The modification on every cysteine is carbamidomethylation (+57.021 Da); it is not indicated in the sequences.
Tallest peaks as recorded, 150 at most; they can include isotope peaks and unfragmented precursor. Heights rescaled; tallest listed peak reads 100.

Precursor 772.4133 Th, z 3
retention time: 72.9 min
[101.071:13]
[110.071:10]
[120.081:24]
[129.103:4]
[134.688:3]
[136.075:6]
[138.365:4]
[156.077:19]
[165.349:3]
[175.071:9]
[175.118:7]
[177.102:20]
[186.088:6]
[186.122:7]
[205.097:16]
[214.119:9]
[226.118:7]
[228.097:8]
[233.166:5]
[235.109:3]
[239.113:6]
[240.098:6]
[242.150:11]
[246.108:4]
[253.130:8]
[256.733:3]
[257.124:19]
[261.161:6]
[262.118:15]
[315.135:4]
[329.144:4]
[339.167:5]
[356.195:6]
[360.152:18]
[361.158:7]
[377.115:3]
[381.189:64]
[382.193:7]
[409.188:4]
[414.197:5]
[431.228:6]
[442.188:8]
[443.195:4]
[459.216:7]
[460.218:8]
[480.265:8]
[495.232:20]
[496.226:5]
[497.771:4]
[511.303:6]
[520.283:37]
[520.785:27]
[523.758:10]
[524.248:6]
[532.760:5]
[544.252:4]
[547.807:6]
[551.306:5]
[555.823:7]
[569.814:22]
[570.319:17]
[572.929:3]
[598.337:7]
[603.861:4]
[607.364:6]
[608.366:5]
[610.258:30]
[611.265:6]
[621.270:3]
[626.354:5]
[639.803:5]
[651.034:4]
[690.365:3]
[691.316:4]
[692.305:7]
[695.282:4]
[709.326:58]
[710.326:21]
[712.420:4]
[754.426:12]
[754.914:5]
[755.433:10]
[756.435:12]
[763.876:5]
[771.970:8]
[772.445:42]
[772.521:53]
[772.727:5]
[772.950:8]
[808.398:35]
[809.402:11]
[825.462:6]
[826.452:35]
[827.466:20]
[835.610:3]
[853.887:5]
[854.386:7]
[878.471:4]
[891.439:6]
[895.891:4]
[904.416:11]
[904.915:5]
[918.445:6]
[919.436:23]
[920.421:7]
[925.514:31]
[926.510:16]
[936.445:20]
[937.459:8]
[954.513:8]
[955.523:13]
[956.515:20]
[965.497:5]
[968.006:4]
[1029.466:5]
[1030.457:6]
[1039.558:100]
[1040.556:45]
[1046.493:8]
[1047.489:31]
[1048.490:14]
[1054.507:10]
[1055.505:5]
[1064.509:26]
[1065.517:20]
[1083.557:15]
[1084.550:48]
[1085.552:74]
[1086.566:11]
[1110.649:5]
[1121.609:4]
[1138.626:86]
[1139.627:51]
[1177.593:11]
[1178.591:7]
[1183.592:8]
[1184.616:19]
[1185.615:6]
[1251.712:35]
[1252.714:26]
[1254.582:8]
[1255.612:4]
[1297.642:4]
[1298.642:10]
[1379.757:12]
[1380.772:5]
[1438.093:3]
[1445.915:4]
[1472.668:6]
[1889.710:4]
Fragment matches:
| m/z | ion |
|---|---|
| 101.071 | imm(Q) |
| 110.071 | imm(H) |
| 120.081 | imm(F) |
| 156.077 | y1 |
| 186.122 | internal VN-CO |
| 214.119 | internal VN |
| 226.118 | internal PQ |
| 233.166 | a2 |
| 242.150 | internal IQ |
| 257.124 | internal QQ |
| 261.161 | b2 |
| 329.144 | internal DVN |
| 356.195 | internal QQV |
| 381.189 | y3 |
| 382.193 | y3+i |
| 460.218 | y8-NH3^2 |
| 495.232 | y4 |
| 511.303 | b4 |
| 520.283 | b9^2 |
| 520.785 | b9^2+i |
| 523.758 | y9-H2O^2 |
| 524.248 | y9-NH3^2 |
| 532.760 | y9^2 |
| 569.814 | b10^2 |
| 570.319 | b10^2+i |
| 598.337 | b5 |
| 610.258 | y5 |
| 611.265 | y5+i |
| 626.354 | b11^2 |
| 691.316 | y6-H2O |
| 692.305 | y6-NH3 |
| 709.326 | y6 |
| 710.326 | y6+i |
| 754.426 | b13^2 |
| 808.398 | y7 |
| 809.402 | y7+i |
| 826.452 | b7 |
| 918.445 | y8-H2O |
| 919.436 | y8-NH3 |
| 925.514 | b8 |
| 926.510 | b8+i |
| 936.445 | y8 |
| 1039.558 | b9 |
| 1040.556 | b9+i |
| 1046.493 | y9-H2O |
| 1047.489 | y9-NH3 |
| 1048.490 | y9-NH3+i |
| 1064.509 | y9 |
| 1065.517 | y9+i |
| 1121.609 | b10-NH3 |
| 1138.626 | b10 |
| 1139.627 | b10+i |
| 1177.593 | y10 |
| 1178.591 | y10+i |
| 1251.712 | b11 |
| 1252.714 | b11+i |
| 1379.757 | b12 |
| 1380.772 | b12+i |
Rank 1: IFIHSLDVNVIQQVVDNPQH
Confidence: 99%
Modified residues: none
Monoisotopic mass: 2314.2070 Da
Precursor mass error: +4.8 ppm
Intensity explained: 59%
Bond coverage: 15 of 19
Taxon: Homo sapiens
Observed mass: 2314.218 Da
Residues whose order the peaks leave open: I1-F2, I3-H4, L6-D7, P18-Q19

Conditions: The sample was taken from Homo sapiens. The method of fragmentation was HCD.